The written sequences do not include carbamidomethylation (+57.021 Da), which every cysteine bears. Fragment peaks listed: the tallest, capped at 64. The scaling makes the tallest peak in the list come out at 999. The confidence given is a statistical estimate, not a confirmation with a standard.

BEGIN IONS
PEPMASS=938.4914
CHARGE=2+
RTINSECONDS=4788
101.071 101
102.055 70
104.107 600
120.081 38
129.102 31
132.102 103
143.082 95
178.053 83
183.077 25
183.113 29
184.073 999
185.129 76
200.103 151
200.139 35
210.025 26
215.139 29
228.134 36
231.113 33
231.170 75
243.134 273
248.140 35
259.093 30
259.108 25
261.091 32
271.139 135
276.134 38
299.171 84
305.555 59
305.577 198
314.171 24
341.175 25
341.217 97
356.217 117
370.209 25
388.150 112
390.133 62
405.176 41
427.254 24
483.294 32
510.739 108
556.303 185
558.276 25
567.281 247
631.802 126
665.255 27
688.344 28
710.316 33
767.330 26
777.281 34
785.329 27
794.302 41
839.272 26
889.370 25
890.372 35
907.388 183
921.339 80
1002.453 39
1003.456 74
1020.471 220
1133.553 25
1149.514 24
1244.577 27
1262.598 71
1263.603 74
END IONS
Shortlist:
1. QFEMEELILELAAQVL 99%
PTMs: none; Molecular formula: C85H138N18O27S; Theoretical neutral mass: 1874.9700 Da; Precursor mass error: -0.9 ppm; Backbone bonds with an ion: 10 of 15; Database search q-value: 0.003; Species: Mus musculus; Precursor neutral mass: 1874.968 Da; Specificity: one end was not made by the enzyme
Fragment matches: 1020.471 b8, 907.388 b7, 271.139 int. AAQ, 356.217 int. ELI, 388.150 b3-NH3, 132.102 y1, 101.071 a1, 341.217 y3-H2O, 299.171 int. AQV, 231.170 y2, 1263.603 b10 isotope, 1262.598 b10, 102.055 imm(E), 390.133 int. EME, 405.176 b3, 794.302 b6, 1002.453 b8-H2O, 276.134 b2, 120.081 imm(F), 248.140 a2, 777.281 b6-NH3, 665.255 b5, 1244.577 b10-H2O, 370.209 int. AAQV, 889.370 b7-H2O, 259.108 b2-NH3, 1133.553 b9, 314.171 int. ELA, 427.254 int. LELA

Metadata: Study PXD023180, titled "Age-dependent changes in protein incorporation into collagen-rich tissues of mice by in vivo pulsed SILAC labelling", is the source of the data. The origin of the sample is Mus musculus. Protease for the digest: trypsin. Fragmentation mode: HCD.